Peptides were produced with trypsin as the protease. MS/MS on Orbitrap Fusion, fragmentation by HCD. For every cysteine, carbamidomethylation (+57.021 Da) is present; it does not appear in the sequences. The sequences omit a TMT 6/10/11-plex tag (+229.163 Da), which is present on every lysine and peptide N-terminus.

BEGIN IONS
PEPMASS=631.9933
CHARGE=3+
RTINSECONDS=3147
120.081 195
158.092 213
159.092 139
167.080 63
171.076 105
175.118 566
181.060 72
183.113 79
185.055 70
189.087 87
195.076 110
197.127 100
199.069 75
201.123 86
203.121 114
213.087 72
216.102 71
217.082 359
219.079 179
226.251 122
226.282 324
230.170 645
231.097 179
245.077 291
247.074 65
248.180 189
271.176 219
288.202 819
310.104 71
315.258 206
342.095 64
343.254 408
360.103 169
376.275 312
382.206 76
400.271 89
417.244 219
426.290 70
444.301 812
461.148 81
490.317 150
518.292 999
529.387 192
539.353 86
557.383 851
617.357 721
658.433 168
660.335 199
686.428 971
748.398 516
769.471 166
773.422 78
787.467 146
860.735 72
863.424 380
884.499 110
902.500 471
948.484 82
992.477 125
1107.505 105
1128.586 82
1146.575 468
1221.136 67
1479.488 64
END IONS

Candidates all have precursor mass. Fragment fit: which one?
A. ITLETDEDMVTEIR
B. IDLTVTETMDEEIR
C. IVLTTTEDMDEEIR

Option A: ITLETDEDMVTEIR. b and y ions with a match: 16 for A, 4 for B and 4 for C.

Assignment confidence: 99%
Fragment assignments:
y1 175.12
y2 288.20
y3 417.24
y4 518.29
y5 617.36
y6 748.40
y7 863.42
y8 992.48
y9 1107.51
b1 343.25
b2 444.30
b3 557.38
b4 686.43
b5 787.47
b6 902.50
b8 1146.58
y1-17 158.09
y2-17 271.18
b2-18 426.29
b5-18 769.47
b6-18 884.50
a1 315.26
a3 529.39
a4 658.43
int(VT-18) 183.11
int(TD-28) 189.09
int(TD-18) 199.07
int(VT) 201.12
int(ET-18) 213.09
int(TD) 217.08
int(DM-28) 219.08
int(ET) 231.10
int(DE) 245.08
int(DM) 247.07
int(DED) 360.10
int(TDED) 461.15
cleaved tag 230.17